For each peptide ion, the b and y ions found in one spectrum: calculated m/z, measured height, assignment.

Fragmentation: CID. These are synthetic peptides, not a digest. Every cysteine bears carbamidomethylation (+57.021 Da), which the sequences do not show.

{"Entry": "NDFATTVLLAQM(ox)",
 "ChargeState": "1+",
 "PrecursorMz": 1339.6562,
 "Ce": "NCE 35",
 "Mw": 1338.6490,
 "moz": [1046.552,975.515,1174.610,862.430,591.317,749.346,690.385,791.433,892.481,478.233,963.518,1110.586,549.230,650.278,448.183],
 "y": [100,73,44,37,25,17,7,7,5,4,3,3,2,2,1],
 "assignment": ["b10","b9","b11","b8","y5","b7","y6","y7","y8","y4","y9","y10","b5","b6","b4"]}

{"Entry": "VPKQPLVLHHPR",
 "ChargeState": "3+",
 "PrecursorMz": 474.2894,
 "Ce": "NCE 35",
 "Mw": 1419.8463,
 "moz": [409.231,612.870,661.396,484.793,546.290,506.819,272.172,548.822,575.348,659.374,273.648,453.282,330.190,436.267,197.128,663.419,758.442,762.487,175.119,205.119,325.223,332.213,379.725,438.289,875.571,968.579,550.335,623.875],
 "y": [100,50,44,33,21,15,13,13,12,12,10,10,8,8,6,6,6,6,4,4,4,4,4,4,4,4,2,2],
 "assignment": ["y3","y10++","y11++","y8++","y4","b9++","y2","y9++","b10++","y5","y4++","b4","y5++","y7++","b2","b6","y6","b7","y1","y3++","b3","b6++","y6++","b8++","b8","y8","b5","b11++"]}

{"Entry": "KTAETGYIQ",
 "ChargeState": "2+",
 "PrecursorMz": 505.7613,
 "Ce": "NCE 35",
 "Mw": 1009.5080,
 "moz": [864.446,751.362,260.160,430.230,480.245,581.293,147.076,531.277,432.727,588.299,423.224,710.336,781.373,230.150,301.187,376.185],
 "y": [100,35,23,18,15,14,12,10,7,4,3,2,2,1,1,1],
 "assignment": ["b8","b7","y2","b4","y4","y5","y1","b5","b8++","b6","y3","y6","y7","b2","b3","b7++"]}

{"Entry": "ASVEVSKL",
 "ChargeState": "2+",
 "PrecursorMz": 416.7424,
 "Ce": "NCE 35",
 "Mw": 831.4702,
 "moz": [701.383,575.340,337.708,351.195,674.408,446.297,347.229,486.256,387.187,132.102,573.288,260.197,159.076,381.224,761.440,258.145,288.174],
 "y": [100,79,78,54,49,48,33,28,26,22,22,20,16,6,6,5,5],
 "assignment": ["b7","y5","y6++","b7++","y6","y4","y3","b5","b4","y1","b6","y2","b2","y7++","y7","b3","y5++"]}

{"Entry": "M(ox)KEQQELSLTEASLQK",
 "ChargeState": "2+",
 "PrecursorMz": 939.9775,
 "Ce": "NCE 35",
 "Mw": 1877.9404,
 "moz": [976.531,1089.615,776.415,1218.658,903.424,889.499,1603.817,546.325,1103.540,1346.716,1604.784,675.367,1474.775,475.287,1333.630,1404.667,790.340,866.460,990.456,1204.588,388.255,405.180,661.297,737.891,1491.700,533.239,802.895],
 "y": [100,60,56,48,40,32,32,28,28,28,28,24,24,20,20,20,16,16,12,12,8,8,8,8,8,4,4],
 "assignment": ["y9","y10","y7","y11","b7","y8","y14","y5","b9","y12","b14","y6","y13","y4","b11","b12","b6","y15++","b8","b10","y3","b3","b5","y13++","b13","b4","b14++"]}

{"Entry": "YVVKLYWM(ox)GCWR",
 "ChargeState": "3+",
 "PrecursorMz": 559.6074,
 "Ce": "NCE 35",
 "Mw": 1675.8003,
 "moz": [707.842,550.286,263.139,658.812,537.718,578.250,456.186,757.376,578.797,476.768,766.450,952.529,362.207,363.147,521.229,725.286,361.198,490.302,594.260,603.386],
 "y": [100,35,10,10,9,9,5,5,4,3,3,3,2,2,2,2,1,1,1,1],
 "assignment": ["y10++","b8++","b2","b10++","y7++","y4","y6++","y11++","b9++","b7++","b6","b7","b3","y5++","y3","y5","y2","b4","y8++","b5"]}

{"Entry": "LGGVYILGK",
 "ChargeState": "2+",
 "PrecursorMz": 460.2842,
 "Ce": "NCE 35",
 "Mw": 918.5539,
 "moz": [593.366,749.456,806.477,327.203,171.113,317.218,716.434,204.134,228.134,430.302,603.350,692.434,490.266,375.231,403.742,147.113,773.456],
 "y": [100,69,54,31,22,16,15,13,13,12,10,10,7,4,3,2,2],
 "assignment": ["y5","y7","y8","b4","b2","y3","b7","y2","b3","y4","b6","y6","b5","y7++","y8++","y1","b8"]}

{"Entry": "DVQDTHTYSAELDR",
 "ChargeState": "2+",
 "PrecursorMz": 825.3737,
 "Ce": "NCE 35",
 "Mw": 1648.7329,
 "moz": [954.453,767.860,1091.512,853.405,690.342,1192.559,718.326,797.342,1307.586,696.295,1475.629,596.783,960.406,403.230,559.236,654.297,603.310,1247.517,532.273,546.259,1047.438,458.188,343.161,1118.475,1360.602,1435.645,290.146,680.804],
 "y": [100,81,79,68,55,39,36,31,25,23,23,19,17,16,16,16,15,15,14,9,8,7,6,6,6,4,2,1],
 "assignment": ["y8","y13++","y9","y7","y6","y10","y12++","b7","y11","b6","b13","y10++","b8","y3","b5","y11++","y5","b11","y4","y9++","b9","b4","b3","b10","b12","y12","y2","b12++"]}

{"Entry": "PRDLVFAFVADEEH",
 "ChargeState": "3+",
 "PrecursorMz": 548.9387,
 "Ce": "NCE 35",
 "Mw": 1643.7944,
 "moz": [600.226,523.295,473.761,529.189,699.294,459.204,400.227,799.446,423.685,946.515,350.151,846.363,532.738,581.341,728.409,745.370,558.814,582.272,616.327,414.162,364.708,482.272,680.848,696.328,917.400,285.119,300.617,254.161],
 "y": [100,84,50,43,35,25,24,20,18,18,15,15,11,10,9,9,8,8,7,6,5,4,3,3,3,2,2,1],
 "assignment": ["y5","b9++","b8++","y4","y6","y8++","b7++","b7","y7++","b8","y6++","y7","y9++","b5","b6","b13++","b10++","y10++","b11++","y3","b6++","b4","b12++","y12++","y8","y2","y5++","b2"]}

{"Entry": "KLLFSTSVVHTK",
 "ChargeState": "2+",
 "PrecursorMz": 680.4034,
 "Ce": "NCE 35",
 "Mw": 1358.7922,
 "moz": [1005.536,858.468,1118.620,607.351,616.356,975.587,1231.704,1112.646,771.436,484.288,502.339,556.827,385.219,670.388,876.519,589.371,355.270,559.814,1213.694,248.160,503.272,583.356,242.186,777.451,690.419,386.222,389.229,429.738,488.297],
 "y": [100,95,84,67,55,43,36,33,32,28,27,23,20,19,16,15,14,13,13,12,12,9,7,6,4,3,3,2,1],
 "assignment": ["y9","y8","y10","b11++","y11++","b9","y11","b10","y7","y4","b4","b10++","y3","y6","b8","b5","b3","y10++","b11","y2","y9++","y5","b2","b7","b6","y7++","b7++","y8++","b9++"]}